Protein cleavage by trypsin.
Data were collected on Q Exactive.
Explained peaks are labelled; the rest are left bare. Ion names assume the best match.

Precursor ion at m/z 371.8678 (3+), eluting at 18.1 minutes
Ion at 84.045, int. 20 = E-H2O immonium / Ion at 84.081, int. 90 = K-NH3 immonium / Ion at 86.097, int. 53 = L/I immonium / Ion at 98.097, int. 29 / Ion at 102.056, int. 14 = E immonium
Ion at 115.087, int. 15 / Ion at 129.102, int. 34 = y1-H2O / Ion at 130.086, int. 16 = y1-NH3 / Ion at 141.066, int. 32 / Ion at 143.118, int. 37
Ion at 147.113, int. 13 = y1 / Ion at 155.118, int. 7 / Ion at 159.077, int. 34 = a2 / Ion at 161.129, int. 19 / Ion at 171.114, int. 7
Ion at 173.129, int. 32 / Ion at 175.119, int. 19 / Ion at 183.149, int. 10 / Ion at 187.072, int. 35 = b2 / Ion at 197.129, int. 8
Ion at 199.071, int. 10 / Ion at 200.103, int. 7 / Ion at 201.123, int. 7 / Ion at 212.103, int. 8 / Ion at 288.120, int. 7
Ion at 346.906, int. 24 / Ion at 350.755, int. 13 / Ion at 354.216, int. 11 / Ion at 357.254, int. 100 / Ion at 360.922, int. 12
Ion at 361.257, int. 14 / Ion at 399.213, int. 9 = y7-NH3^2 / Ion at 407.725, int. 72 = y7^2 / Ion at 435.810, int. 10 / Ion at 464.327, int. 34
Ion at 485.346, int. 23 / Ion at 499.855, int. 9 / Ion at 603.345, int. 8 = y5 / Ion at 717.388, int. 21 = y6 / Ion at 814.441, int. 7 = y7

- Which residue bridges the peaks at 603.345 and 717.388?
  Gap: 114.043 | Match: asparagine (N) | Residue mass: 114.043

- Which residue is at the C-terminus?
  It is lysine (K).

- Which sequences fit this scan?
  {"GELPNEAQKK": "99%"}

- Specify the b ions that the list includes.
  b2.

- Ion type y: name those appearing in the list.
  y1, y5, y6 and y7.

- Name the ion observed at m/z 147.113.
  Peak m/z 147.113 -> y1: the last residue (K), charge 1+.